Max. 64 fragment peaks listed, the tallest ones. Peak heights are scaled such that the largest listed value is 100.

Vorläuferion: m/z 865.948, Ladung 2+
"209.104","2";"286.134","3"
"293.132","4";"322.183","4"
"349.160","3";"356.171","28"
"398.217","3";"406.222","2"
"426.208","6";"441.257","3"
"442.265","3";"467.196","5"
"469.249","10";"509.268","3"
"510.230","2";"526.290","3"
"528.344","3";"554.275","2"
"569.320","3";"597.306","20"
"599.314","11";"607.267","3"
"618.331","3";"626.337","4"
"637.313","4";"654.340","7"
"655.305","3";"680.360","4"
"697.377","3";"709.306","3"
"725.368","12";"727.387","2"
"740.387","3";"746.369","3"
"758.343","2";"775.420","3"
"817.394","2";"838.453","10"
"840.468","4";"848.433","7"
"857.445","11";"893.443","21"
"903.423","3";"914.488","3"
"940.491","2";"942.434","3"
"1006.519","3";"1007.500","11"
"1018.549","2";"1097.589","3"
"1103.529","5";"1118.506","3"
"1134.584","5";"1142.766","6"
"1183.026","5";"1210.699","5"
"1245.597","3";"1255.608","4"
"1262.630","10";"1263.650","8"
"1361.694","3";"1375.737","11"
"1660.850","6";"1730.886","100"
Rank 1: AHFLQGALFEEELAR, probability 0.99
PTMs: none
Chemical formula: C79H119N21O23
Calculated mass: 1729.8788 Da
Intensity explained: 64%
Bond coverage: 8 of 14
Protein's organism: Homo sapiens
Order taken from the database: A1-H2, E10-R15
Ions assigned: 746.369 y6, 893.443 y7, 1006.519 y8, 1134.584 y10, 1262.630 y11, 1375.737 y12, 209.104 b2, 356.171 b3, 469.249 b4, 597.306 b5, 654.340 b6, 725.368 b7, 838.453 b8, 599.314 y5-H2O, 1245.597 y11-NH3, 637.313 b6-NH3, 569.320 a5, 626.337 a6, 697.377 a7, 857.445 parent-NH3²⁺, 1730.886 parent, 398.217 internal HFL

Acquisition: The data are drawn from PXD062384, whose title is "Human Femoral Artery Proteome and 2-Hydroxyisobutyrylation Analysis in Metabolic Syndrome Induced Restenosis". Species sampled: Homo sapiens. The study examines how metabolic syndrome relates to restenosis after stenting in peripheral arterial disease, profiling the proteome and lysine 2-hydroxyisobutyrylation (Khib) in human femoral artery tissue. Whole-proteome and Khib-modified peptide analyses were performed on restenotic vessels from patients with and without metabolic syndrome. Digestion enzyme: trypsin. For these measurements the instrument was timsTOF Pro. Charge deconvolution was applied to those fragments whose charge was readable.